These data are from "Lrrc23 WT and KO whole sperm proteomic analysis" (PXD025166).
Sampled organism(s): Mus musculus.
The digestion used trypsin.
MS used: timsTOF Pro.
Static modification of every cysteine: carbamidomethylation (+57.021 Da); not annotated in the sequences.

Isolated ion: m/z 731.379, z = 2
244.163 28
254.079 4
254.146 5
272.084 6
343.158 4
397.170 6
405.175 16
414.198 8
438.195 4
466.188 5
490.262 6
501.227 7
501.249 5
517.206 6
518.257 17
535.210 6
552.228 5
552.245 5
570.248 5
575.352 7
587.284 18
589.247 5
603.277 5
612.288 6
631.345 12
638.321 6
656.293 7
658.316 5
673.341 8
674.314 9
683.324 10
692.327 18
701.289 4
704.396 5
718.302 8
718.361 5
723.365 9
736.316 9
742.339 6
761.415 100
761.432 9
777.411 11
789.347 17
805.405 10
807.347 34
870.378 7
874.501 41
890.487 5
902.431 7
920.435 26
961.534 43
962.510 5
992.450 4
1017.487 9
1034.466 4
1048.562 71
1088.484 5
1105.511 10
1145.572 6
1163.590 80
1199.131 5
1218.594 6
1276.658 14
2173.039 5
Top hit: ANIDSSIGEFAIPK
ID confidence: almost certain, 99%
Calculated monoisotopic mass: 1460.7511 Da
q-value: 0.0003
Source protein: Steroid 17-alpha-hydroxylase/17,20 lyase (Cyp17a1, P27786)
Protein positions: 374-387
Species: Mus musculus
Measured neutral mass: 1460.743 Da
Order not shown by the fragments: A1-N2, P13-K14
Assigned peaks: [(761.415, "y7"), (1163.590, "y11"), (1048.562, "y10"), (961.534, "y9"), (874.501, "y8"), (244.163, "y2"), (405.175, "internal GEFA"), (1276.658, "y12"), (1105.511, "b11"), (683.324, "b7-H2O"), (414.198, "b4"), (501.227, "b5"), (870.378, "b9-NH3"), (575.352, "y5"), (1145.572, "y11-H2O"), (397.170, "b4-NH3"), (1218.594, "b12"), (570.248, "b6-H2O"), (704.396, "y6"), (1088.484, "b11-NH3"), (1034.466, "b10"), (343.158, "internal NID")]